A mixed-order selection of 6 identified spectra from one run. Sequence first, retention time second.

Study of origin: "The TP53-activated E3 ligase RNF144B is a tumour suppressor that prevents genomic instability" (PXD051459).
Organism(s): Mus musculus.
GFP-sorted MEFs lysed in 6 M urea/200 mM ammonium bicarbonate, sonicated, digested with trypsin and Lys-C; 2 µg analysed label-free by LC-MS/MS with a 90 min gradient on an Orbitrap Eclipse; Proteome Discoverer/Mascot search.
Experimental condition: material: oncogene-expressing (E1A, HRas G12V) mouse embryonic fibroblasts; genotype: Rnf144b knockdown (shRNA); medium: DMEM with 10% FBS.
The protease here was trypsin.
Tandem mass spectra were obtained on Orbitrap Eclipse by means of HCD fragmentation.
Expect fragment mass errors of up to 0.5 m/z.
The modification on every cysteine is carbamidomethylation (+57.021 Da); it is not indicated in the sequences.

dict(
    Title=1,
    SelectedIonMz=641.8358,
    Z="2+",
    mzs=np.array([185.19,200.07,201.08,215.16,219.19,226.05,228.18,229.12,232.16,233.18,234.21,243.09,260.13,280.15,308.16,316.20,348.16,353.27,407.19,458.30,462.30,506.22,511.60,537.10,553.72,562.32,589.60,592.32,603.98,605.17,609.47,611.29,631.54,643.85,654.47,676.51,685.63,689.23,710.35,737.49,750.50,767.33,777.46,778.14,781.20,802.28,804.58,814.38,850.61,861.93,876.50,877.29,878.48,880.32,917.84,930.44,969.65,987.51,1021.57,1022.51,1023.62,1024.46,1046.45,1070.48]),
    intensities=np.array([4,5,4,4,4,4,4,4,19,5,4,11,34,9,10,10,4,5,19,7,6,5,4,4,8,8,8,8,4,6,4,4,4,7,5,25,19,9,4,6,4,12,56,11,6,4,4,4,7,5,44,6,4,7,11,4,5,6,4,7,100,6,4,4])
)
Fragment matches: {"458.30": "y4", "676.51": "y6", "777.46": "y7", "876.50": "y8", "1023.62": "y9", "592.32": "y10++", "260.13": "b2", "407.19": "b3", "506.22": "b4", "215.16": "y2-NH3", "243.09": "b2-NH3", "232.16": "y2 or a2", "1024.46": "y9 isotope"}
Peptide call: VCFVTSMLIGR
Assignment confidence: 99%
Elution time: 82.2 minutes

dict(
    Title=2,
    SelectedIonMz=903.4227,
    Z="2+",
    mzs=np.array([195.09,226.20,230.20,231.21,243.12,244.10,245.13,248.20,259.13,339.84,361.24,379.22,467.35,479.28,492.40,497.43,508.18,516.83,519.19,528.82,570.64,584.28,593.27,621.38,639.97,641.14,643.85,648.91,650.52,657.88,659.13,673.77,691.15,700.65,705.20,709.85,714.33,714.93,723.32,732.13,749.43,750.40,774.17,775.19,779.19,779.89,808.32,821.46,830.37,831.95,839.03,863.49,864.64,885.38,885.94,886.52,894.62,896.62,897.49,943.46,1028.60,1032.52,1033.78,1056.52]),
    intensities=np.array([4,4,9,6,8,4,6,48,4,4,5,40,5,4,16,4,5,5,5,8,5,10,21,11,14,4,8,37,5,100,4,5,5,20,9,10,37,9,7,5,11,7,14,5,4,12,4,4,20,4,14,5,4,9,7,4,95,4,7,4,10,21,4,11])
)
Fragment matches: {"248.20": "y2", "379.22": "y3", "492.40": "y4", "621.38": "y5", "750.40": "y6", "863.49": "y7", "709.85": "y11++", "839.03": "y13++", "259.13": "b2", "943.46": "b7", "1056.52": "b8", "593.27": "b9++", "657.88": "b10++", "714.33": "b11++", "779.89": "b12++", "230.20": "y2-H2O", "361.24": "y3-H2O", "584.28": "y9++ or b9-H2O++", "894.62": "p-H2O++"}
Peptide call: EEEHDRFLEEIMTK
Assignment confidence: 99%
Elution time: 58.3 minutes

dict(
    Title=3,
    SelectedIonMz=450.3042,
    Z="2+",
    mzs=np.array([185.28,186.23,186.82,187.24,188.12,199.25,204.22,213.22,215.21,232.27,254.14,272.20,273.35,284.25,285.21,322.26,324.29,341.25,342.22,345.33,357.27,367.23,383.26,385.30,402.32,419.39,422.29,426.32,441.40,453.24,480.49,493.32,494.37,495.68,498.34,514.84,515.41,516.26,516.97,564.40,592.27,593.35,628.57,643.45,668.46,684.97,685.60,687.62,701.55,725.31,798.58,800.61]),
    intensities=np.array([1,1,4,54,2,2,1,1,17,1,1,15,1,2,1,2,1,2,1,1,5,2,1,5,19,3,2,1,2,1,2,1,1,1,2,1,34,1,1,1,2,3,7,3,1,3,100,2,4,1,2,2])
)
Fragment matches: {"402.32": "y3", "515.41": "y4", "628.57": "y5", "685.60": "y6", "798.58": "y7", "215.21": "b2", "272.20": "b3", "367.23": "b4-H2O", "187.24": "a2", "357.27": "a4", "441.40": "p-H2O++", "516.26": "y4 isotope"}
Peptide call: TLGLLVKR
Assignment confidence: 99%
Elution time: 68.9 minutes

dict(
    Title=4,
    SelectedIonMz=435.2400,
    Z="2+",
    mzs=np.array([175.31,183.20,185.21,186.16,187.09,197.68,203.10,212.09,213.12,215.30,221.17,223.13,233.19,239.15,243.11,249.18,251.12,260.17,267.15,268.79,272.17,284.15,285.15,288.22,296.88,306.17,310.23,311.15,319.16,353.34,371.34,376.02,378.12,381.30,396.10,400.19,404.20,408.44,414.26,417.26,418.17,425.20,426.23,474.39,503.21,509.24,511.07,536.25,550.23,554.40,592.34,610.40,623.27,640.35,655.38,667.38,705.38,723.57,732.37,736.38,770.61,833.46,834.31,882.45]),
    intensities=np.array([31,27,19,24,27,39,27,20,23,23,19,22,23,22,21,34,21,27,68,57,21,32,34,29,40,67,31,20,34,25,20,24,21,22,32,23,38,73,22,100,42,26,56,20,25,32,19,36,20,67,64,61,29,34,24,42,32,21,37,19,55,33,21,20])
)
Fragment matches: {"260.17": "y2", "474.39": "y4", "732.37": "y6", "267.15": "b2", "396.10": "b3", "509.24": "b4", "610.40": "b5", "243.11": "y2-NH3", "249.18": "b2-H2O", "378.12": "b3-H2O", "239.15": "a2", "426.23": "p-H2O++"}
Peptide call: HEELTIK
Assignment confidence: 98%
Elution time: 15.4 minutes

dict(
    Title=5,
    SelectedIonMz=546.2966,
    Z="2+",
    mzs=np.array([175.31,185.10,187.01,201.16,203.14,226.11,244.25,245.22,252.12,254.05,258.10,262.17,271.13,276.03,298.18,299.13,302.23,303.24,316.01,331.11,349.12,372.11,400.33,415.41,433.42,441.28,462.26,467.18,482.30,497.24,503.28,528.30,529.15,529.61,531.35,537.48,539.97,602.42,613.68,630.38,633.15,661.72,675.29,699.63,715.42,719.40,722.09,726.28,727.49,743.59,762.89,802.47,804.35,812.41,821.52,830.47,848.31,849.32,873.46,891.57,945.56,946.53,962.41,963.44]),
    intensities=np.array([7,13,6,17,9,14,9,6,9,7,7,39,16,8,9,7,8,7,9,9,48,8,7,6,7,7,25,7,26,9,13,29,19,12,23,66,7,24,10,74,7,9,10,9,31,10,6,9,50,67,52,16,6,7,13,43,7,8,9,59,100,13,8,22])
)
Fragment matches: {"262.17": "y2", "349.12": "y3", "462.26": "y4", "821.52": "y7", "271.13": "b2", "531.35": "b4", "630.38": "b5", "743.59": "b6", "830.47": "b7", "945.56": "b8", "244.25": "y2-H2O", "331.11": "y3-H2O", "804.35": "y7-NH3", "254.05": "b2-NH3", "726.28": "b6-NH3", "812.41": "b7-H2O", "537.48": "p-H2O++", "946.53": "b8 isotope"}
Peptide call: RNPYVLSDK
Assignment confidence: 99%
Elution time: 19.2 minutes

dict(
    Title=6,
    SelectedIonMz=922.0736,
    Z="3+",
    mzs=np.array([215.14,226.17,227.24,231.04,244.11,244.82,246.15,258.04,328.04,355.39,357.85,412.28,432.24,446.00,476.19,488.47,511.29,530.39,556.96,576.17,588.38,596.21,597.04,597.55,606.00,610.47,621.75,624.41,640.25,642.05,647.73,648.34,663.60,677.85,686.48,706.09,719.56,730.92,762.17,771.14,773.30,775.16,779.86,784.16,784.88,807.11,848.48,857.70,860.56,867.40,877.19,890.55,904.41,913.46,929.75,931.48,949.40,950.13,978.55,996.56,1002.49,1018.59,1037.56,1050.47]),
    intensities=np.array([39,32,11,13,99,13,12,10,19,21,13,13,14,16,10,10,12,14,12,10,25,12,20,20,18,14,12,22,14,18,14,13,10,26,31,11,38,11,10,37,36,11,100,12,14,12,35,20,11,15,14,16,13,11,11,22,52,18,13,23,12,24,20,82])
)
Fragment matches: {"244.11": "y2", "488.47": "y4", "244.82": "y4++", "648.34": "y5", "719.56": "y6", "848.48": "y7", "949.40": "y8", "1050.47": "y9", "867.40": "b7", "996.56": "b8", "686.48": "b11++", "226.17": "y2-H2O", "931.48": "y8-H2O", "624.41": "b5-H2O", "978.55": "b8-H2O", "215.14": "a2"}
Peptide call: ELENRPQENTCITETTEACEDPK
Assignment confidence: 99%
Elution time: 36.9 minutes